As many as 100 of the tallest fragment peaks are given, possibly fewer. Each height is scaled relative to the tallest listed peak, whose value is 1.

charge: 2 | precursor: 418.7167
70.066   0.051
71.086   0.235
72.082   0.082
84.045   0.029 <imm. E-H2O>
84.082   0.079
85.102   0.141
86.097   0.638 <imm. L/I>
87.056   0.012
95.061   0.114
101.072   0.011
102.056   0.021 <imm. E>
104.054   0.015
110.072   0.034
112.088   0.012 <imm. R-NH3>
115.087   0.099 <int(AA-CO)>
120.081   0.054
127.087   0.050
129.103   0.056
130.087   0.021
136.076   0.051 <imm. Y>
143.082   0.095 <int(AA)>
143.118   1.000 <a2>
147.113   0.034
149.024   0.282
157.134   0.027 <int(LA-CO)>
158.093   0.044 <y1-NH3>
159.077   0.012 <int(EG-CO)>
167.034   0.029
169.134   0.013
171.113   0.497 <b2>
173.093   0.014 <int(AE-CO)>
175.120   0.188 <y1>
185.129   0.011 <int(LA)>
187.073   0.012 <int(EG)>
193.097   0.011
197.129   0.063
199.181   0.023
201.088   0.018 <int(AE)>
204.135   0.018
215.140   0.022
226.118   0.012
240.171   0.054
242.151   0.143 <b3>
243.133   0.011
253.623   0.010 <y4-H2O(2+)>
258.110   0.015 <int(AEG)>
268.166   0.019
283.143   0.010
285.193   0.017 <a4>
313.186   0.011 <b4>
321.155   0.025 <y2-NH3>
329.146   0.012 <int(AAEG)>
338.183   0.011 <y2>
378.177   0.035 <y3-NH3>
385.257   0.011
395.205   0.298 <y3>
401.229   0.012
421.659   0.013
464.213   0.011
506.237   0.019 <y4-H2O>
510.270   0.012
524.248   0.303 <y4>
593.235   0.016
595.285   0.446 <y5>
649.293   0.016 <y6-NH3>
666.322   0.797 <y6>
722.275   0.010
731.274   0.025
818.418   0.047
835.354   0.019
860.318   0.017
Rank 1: GLAAEGYR
Assignment confidence: 99%
Elemental formula: C36H57N11O12; Explained intensity: 74%; Bonds covered: 6 of 7; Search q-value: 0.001; Precursor neutral mass: 835.419 Da

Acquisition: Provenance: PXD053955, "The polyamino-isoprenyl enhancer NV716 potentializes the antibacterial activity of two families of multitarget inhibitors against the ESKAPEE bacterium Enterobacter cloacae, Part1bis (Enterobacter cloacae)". Organism of origin: Enterobacter cloacae. Recorded for this sample: strain: ATCC 23355; material: cell lysate; extract: streptavidin enrichment of click-labelled proteins. Proteolytic enzyme: trypsin. MS used: Q Exactive Plus. The peak lists were processed by MaxQuant, which moves fragments of known charge to their 1+ m/z.